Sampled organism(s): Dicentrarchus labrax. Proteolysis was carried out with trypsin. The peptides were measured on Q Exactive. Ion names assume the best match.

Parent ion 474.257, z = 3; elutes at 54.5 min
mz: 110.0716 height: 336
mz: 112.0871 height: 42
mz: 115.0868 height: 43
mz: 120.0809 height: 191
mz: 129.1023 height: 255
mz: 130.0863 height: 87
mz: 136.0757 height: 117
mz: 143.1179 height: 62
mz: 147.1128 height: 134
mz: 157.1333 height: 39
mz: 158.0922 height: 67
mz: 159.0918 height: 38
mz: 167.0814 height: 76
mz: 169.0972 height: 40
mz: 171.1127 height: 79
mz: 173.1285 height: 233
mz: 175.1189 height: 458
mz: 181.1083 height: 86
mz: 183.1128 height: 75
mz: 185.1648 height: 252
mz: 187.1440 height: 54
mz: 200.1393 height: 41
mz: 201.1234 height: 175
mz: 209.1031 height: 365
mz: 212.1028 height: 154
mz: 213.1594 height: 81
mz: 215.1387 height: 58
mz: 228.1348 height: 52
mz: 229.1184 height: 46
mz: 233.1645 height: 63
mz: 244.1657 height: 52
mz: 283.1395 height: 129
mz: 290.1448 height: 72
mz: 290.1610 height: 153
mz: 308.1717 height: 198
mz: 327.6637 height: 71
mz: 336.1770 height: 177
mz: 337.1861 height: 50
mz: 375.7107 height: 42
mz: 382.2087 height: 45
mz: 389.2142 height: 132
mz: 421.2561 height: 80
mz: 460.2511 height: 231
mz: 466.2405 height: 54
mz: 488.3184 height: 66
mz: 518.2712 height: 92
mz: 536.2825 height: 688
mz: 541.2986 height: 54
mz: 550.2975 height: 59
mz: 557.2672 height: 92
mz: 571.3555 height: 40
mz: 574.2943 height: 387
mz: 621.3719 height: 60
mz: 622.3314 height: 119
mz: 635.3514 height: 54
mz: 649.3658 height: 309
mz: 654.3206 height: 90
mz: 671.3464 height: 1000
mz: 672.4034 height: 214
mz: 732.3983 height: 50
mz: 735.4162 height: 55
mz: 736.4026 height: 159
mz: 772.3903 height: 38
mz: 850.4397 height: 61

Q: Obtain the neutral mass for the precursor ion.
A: 1419.749 Da, calculated as (m/z − 1.00728) × 3.

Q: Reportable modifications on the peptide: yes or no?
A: The answer is no.

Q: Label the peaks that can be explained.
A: y1 (175.12), y2 (290.14), y3 (389.21), y4 (460.25), y5 (574.29), y6 (671.35), y6^2 (336.18), y7 (772.39), b2 (209.10), b3 (308.17), b4 (421.26), b5 (536.28), b6 (649.37), b7^2 (375.71), y1-NH3 (158.09), y5-NH3 (557.27), y6-NH3 (654.32), y6-NH3^2 (327.66), b3-H2O (290.16), b5-H2O (518.27), b7-H2O (732.40), a2 (181.11), a6 (621.37), AV-CO internal (143.12), AV internal (171.11), VL-CO internal (185.16), IT-CO internal (187.14), LD-CO internal (201.12), PN internal (212.10), VL internal (213.16), IT internal (215.14), LD internal (229.12), PNA internal (283.14), PNAV internal (382.21), immonium H (110.07), immonium R-NH3 (112.09)

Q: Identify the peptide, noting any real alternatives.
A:
1. HAVLDITPNAVDR (confidence 99%)

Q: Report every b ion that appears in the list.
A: b2, b3, b4, b5, b6 and b7.